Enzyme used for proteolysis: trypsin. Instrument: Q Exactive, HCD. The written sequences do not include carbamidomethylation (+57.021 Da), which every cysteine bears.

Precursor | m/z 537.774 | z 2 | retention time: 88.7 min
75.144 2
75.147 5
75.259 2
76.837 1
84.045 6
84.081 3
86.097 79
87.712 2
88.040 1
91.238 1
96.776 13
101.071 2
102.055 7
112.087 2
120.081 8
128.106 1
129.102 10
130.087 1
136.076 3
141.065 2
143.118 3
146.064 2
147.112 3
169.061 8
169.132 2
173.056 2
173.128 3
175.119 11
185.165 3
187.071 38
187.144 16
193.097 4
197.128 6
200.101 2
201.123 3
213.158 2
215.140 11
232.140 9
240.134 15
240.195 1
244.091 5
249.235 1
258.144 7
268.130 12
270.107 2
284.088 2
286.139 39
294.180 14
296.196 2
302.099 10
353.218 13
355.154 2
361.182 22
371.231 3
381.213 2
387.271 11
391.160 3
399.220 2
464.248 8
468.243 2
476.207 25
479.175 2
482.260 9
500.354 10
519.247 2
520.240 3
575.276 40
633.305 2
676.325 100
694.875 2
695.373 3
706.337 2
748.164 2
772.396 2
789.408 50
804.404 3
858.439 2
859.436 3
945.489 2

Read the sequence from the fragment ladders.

A neutral mass of 1073.533 Da follows from the precursor at m/z 537.774 with charge 2+.

y series, C-terminal end first, starting from the mass of water plus a proton (19.018):
y1 175.119: +156.101 = R
y2 232.140: +57.021 = G
y3 361.182: +129.042 = E
y4 476.207: +115.025 = D
y5 575.276: +99.069 = V
y6 676.325: +101.049 = T
y7 789.408: +113.083 = L/I
y9 945.489: +156.081 = a gap that could be G + V
The last y ion falls 129.05 short of MH+, which corresponds to E

b series (read from the N-terminus; start 1.007, a proton):
b ion 187.071: +186.064 = a gap that could be W, or A + D, or E + G
b ion 286.139: +99.068 = V
b ion 399.220: +113.081 = L/I

From b 187.071, y 945.489 and the neutral mass: 57.01 = G

Match = EGVITVDEGR, mass (calc.) = 1073.535 Da. These steps cannot tell L from I.

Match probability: 0.99
Ions assigned: 84.045 (Imm-E-H2O), 86.097 (Imm-L/I), 88.040 (Imm-D), 102.055 (a1), 112.087 (Imm-R-NH3), 169.061 (b2-H2O), 173.128 (internal TV-CO), 175.119 (y1), 185.165 (internal VI-CO), 187.071 (b2), 187.144 (internal IT-CO), 197.128 (internal IT-H2O), 201.123 (internal TV), 213.158 (internal VI), 215.140 (internal IT), 232.140 (y2), 258.144 (a3), 268.130 (b3-H2O), 284.088 (internal DEG-H2O), 286.139 (b3), 302.099 (internal DEG), 361.182 (y3), 371.231 (a4), 381.213 (b4-H2O), 399.220 (b4), 464.248 (y9-H2O 2+), 476.207 (y4), 482.260 (b5-H2O), 575.276 (y5), 676.325 (y6), 789.408 (y7), 945.489 (y9)